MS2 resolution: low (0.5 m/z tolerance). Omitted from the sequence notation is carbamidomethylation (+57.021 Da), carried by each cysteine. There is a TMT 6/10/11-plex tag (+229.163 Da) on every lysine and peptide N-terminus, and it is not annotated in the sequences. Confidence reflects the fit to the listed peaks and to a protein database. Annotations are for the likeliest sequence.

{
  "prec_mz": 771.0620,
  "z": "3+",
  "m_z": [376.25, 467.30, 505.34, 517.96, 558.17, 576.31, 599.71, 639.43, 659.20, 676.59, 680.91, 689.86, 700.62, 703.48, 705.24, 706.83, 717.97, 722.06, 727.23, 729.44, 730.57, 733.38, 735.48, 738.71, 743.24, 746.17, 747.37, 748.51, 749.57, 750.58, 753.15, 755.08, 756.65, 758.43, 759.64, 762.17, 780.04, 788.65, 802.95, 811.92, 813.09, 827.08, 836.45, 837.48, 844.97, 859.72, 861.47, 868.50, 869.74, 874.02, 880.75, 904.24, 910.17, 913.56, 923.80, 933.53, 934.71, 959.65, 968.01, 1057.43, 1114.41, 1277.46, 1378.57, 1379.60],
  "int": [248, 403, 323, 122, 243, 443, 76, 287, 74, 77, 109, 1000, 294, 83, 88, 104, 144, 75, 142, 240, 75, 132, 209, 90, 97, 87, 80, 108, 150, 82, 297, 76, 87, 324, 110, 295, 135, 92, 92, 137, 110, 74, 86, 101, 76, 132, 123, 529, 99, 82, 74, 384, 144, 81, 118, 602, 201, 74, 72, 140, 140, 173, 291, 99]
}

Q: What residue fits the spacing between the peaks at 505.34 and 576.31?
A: The gap amounts to 70.97; the matching residue is alanine (A) at residue mass 71.04.

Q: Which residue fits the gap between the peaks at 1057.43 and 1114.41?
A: The observed gap, 56.98, agrees with the residue mass of glycine (G), 57.02.

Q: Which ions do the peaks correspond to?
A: 376.25 y1 +K | 505.34 y2 +E | 576.31 y3 +A | 836.45 y5 +FL | 933.53 y6 +P | 467.30 y6^2+ | 517.96 y7^2+ +T | 599.71 y8^2+ +Y | 1057.43 b6 | 1114.41 b7 +G | 1277.46 b8 +Y | 639.43 b8^2+ | 1378.57 b9 +T | 689.86 b9^2+ | 811.92 b11^2+ +PF | 868.50 b12^2+ +L | 904.24 b13^2+ +A | 680.91 b9-H2O^2+ | 802.95 b11-H2O^2+ | 959.65 b14-H2O^2+ | 934.71 y6 isotope | 1379.60 b9 isotope

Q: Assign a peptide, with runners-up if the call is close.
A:
* DICEYFGYTPFLAEK (prob. 0.99)